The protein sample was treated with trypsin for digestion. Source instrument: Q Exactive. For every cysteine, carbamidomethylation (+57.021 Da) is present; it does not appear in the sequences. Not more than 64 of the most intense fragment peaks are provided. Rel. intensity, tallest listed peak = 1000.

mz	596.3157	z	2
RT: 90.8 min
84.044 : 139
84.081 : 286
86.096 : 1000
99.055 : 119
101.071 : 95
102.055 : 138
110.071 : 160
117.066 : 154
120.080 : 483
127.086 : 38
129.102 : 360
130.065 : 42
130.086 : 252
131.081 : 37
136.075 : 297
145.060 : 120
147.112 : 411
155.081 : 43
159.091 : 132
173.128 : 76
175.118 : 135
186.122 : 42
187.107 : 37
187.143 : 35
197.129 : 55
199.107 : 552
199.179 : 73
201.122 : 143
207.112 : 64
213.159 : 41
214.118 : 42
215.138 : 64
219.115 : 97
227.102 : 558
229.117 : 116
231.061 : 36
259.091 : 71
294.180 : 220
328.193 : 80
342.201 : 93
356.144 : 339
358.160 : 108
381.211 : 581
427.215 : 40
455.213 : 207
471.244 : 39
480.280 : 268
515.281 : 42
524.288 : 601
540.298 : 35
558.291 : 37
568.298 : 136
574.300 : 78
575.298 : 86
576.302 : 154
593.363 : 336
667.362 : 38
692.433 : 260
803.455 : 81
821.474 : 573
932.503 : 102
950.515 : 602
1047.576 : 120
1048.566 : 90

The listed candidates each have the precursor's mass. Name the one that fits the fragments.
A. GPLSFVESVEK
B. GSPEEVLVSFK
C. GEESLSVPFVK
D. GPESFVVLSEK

Best fit: B
Matched b and y ions by option: 2 for A, 11 for B, 1 for C and 3 for D.

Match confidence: almost certain
What each peak is:
m/z 84.044: imm(E-H2O)
m/z 84.081: imm(K-NH3)
m/z 86.096: imm(L/I)
m/z 102.055: imm(E)
m/z 117.066: a2
m/z 120.080: imm(F)
m/z 129.102: y1-H2O
m/z 130.086: y1-NH3
m/z 145.060: b2
m/z 147.112: y1
m/z 187.107: internal VS
m/z 199.107: internal PE-CO
m/z 201.122: internal EV-CO
m/z 213.159: internal VL
m/z 214.118: a3
m/z 227.102: internal PE
m/z 229.117: internal EV
m/z 259.091: internal EE
m/z 294.180: y2
m/z 342.201: internal EVL
m/z 356.144: internal PEE
m/z 358.160: internal EEV
m/z 381.211: y3
m/z 455.213: internal PEEV
m/z 471.244: internal EEVL
m/z 480.280: y4
m/z 515.281: y9-H2O 2+
m/z 524.288: y9 2+
m/z 568.298: internal PEEVL
m/z 593.363: y5
m/z 667.362: internal PEEVLV
m/z 692.433: y6
m/z 821.474: y7
m/z 932.503: y8-H2O
m/z 950.515: y8
m/z 1047.576: y9